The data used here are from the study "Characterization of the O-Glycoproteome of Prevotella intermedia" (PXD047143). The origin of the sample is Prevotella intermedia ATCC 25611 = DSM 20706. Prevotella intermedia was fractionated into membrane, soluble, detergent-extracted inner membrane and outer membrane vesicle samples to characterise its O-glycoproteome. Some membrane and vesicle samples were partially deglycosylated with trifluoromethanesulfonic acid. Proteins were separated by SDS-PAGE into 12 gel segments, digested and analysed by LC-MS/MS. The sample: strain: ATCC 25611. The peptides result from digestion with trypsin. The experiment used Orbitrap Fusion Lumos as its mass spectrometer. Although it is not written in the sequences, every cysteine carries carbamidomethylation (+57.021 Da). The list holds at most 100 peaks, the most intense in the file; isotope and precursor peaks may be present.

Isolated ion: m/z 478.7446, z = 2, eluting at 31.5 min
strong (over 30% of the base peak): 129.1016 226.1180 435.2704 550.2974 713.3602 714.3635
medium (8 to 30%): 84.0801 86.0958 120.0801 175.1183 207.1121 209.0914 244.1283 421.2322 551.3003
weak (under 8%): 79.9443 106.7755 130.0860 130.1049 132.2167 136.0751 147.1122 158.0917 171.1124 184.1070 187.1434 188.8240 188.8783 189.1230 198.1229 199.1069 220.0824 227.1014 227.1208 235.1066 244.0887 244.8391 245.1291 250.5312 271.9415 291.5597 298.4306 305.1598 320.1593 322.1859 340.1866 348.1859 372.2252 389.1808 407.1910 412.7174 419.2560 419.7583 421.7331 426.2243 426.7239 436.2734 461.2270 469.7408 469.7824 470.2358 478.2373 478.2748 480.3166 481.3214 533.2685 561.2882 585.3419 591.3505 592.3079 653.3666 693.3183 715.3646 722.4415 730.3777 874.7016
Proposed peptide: DKYDIFR, high, 99%
Calculated monoisotopic mass: 955.4763 Da
Precursor mass error: -1.8 ppm
Precursor neutral mass: 955.475 Da
Residues the ladder does not order: none
Matched peaks: 84.0801 (Imm-K-NH3), 86.0958 (Imm-L/I), 120.0801 (Imm-F), 136.0751 (Imm-Y), 158.0917 (y1-NH3+), 175.1183 (y1+), 226.1180 (b2-H2O+), 227.1014 (b2-NH3+), 227.1208 (b2-H2O+ isotope), 244.1283 (b2+), 245.1291 (b2+ isotope), 305.1598 (y2-NH3+), 322.1859 (y2+), 389.1808 (b3-H2O+), 407.1910 (b3+), 412.7174 (y6-NH3++), 421.2322 (y6++), 421.7331 (y6++ isotope), 435.2704 (y3+), 436.2734 (y3+ isotope), 469.7408 (prec-H2O++), 470.2358 (prec-NH3++), 533.2685 (y4-NH3+), 550.2974 (y4+), 551.3003 (y4+ isotope), 713.3602 (y5+), 714.3635 (y5+ isotope), 715.3646 (y5+ 2nd isotope)